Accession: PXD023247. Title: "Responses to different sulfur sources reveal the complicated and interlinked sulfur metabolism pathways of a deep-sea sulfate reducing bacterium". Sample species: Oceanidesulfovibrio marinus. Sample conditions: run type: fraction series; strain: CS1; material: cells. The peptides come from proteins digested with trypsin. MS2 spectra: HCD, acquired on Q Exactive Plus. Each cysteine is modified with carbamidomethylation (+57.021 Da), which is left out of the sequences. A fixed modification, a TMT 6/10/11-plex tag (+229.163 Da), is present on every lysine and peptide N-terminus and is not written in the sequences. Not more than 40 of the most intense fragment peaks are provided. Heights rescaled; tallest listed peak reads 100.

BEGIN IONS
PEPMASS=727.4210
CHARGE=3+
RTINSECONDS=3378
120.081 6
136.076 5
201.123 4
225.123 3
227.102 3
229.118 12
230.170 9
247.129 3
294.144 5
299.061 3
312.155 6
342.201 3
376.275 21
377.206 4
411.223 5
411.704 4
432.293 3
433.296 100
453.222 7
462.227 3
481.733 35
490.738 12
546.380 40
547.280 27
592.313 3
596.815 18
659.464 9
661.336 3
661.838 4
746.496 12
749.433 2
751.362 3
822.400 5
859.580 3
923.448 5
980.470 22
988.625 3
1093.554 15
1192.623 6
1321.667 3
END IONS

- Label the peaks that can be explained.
  136.08 (imm(Y)); 201.12 (internal LS); 229.12 (internal VE); 230.17 (cleaved tag); 342.20 (internal LVE); 376.28 (y1); 377.21 (b1); 433.30 (y2); 546.38 (y3); 659.46 (y4); 746.50 (y5); 751.36 (b4); 822.40 (b5); 859.58 (y6); 923.45 (b6); 980.47 (b7); 988.63 (y7); 1093.55 (b8); 1192.62 (b9); 1321.67 (b10)

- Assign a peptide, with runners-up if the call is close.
  1. M(ox)PYNATGLVELSLLGK (99%)

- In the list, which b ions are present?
  b1, b4, b5, b6, b7, b8, b9 and b10.

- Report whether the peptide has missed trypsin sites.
  Zero.